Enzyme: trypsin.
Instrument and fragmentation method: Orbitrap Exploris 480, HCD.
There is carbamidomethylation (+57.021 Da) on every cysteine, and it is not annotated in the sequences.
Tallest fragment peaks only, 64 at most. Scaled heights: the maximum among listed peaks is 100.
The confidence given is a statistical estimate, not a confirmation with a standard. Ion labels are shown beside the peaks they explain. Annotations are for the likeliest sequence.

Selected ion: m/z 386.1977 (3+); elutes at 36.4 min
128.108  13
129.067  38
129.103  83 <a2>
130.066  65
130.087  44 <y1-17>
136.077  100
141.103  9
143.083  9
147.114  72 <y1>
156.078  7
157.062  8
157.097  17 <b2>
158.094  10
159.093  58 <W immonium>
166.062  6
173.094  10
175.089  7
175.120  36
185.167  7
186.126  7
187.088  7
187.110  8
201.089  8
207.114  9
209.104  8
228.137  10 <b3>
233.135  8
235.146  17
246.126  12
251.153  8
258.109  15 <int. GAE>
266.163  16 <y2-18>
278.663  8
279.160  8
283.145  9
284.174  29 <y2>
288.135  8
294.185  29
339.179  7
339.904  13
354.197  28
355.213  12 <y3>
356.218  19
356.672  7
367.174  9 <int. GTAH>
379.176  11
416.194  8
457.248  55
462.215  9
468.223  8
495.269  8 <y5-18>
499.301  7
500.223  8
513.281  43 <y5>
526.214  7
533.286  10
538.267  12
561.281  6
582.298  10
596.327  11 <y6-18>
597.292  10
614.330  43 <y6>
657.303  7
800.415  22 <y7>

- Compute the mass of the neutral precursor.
  Computed: 1155.571 Da. Method: (m/z − 1.00728) × 3.

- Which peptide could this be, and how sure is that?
  VGAEWTGTAHK, probability 99%

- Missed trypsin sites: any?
  There are none.